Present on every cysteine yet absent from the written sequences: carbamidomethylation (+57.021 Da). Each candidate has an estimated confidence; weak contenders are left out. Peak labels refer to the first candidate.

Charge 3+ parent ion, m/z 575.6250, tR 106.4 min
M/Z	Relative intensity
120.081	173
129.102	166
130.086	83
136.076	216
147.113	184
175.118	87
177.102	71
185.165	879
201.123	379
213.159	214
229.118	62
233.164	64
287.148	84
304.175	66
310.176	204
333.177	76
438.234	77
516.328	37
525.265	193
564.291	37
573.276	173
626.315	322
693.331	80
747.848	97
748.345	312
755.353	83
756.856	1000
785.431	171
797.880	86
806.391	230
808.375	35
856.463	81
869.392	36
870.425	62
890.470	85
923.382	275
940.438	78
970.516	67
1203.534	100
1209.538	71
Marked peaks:
| m/z | ion |
|---|---|
| 120.081 | immonium F |
| 129.102 | y1-H2O |
| 130.086 | y1-NH3 |
| 136.076 | immonium Y |
| 147.113 | y1 |
| 185.165 | a2 |
| 213.159 | b2 |
| 304.175 | int(FR) |
| 310.176 | y2 |
| 438.234 | y4 |
| 516.328 | b4 |
| 525.265 | y5 |
| 626.315 | y6 |
| 747.848 | y14-H2O++ |
| 748.345 | y14-NH3++ |
| 755.353 | y7 |
| 756.856 | y14++ |
| 785.431 | b7 |
| 797.880 | y15-NH3++ |
| 806.391 | y15++ |
| 856.463 | b8 |
| 869.392 | y8 |
| 940.438 | y9 |
| 970.516 | b9 |
| 1209.538 | y12 |
Sequence: LVFRPGDANETSGAYK, probability 99%
Mods: none | Theoretical neutral mass: 1723.8529 Da | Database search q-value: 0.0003 | Cleavage: one end was not made by the enzyme | Residues the ladder does not order: F3-R4, P5-D7, G13-A14

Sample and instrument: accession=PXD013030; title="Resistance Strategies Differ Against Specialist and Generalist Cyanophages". Conditions of this sample: organism: Synechococcus; treatment: cyanophage infection. The digest was prepared with trypsin. Fragmentation was carried out by HCD, with Q Exactive as the instrument.